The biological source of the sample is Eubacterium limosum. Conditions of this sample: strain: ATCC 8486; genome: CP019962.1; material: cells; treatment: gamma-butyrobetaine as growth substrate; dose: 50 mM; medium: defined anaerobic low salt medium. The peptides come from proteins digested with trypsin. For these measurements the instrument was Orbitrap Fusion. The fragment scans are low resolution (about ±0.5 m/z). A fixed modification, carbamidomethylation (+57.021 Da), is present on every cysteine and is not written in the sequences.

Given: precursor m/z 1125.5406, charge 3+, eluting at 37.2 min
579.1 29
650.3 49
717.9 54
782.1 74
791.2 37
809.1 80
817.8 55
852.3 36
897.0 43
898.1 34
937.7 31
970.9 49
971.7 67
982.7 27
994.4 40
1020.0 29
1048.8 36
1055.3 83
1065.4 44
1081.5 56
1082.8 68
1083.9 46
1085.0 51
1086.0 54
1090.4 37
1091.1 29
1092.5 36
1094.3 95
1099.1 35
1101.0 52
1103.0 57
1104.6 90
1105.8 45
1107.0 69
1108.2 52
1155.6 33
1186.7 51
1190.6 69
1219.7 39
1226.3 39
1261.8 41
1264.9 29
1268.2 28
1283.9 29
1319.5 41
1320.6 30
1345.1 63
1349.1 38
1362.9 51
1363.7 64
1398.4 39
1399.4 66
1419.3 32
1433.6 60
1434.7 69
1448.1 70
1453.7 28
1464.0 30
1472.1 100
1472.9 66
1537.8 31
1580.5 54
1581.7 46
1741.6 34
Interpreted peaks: 579.1 is y4, 650.3 is y5, 994.4 is y9, 1065.4 is y10, 1433.6 is y14, 1580.5 is y15, 1190.6 is y23^2, 1363.7 is b13, 817.8 is b16^2, 971.7 is b18^2, 1020.0 is b19^2, 1055.3 is b20^2, 1091.1 is b21^2, 1155.6 is b22^2, 1283.9 is b25^2, 1362.9 is b27^2, 1472.1 is b29^2, 1464.0 is b29-17^2, 1581.7 is y15+i
Ranking: {"Q(+0.98)ARPEDLPSIAALEAACFPAAEAADSAAFEQR": 0.65, "other": 0.35}